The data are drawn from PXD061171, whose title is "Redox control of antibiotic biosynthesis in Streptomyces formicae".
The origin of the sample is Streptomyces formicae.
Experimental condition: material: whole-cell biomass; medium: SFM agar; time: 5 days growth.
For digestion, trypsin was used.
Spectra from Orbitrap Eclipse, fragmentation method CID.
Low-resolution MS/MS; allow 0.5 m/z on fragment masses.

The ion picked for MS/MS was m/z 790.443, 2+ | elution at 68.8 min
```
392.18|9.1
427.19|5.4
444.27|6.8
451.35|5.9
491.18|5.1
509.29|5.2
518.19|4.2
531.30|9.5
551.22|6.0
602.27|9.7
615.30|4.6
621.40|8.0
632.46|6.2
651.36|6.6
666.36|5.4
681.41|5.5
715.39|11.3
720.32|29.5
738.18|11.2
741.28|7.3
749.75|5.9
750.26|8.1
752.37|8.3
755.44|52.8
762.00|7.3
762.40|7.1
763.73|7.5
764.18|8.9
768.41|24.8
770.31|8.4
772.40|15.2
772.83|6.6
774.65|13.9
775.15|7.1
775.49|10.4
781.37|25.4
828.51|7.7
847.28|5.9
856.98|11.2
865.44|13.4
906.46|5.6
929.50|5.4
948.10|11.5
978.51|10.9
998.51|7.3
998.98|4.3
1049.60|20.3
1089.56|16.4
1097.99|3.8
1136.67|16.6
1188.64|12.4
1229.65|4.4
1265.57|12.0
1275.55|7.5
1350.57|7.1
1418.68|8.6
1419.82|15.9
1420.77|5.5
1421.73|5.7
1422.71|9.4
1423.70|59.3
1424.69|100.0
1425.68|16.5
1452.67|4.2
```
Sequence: [TMTpro]-SVC[Carbamidomethyl]TLLASPTAR
Reliability: near certain
Theoretical neutral mass: 1578.8724 Da | Matched intensity: 25% | Taxon: Streptomyces formicae | Observed mass: 1578.871 Da | Residues the ladder does not order: P9-R12
Peak assignments:
444.27 → y4
531.30 → y5
602.27 → y6
715.39 → y7
828.51 → y8
929.50 → y9
1089.56 → y10
1188.64 → y11
392.18 → b1
491.18 → b2
651.36 → b3
752.37 → b4
865.44 → b5
978.51 → b6
1049.60 → b7
1136.67 → b8
427.19 → y4-NH3
781.37 → precursor-H2O++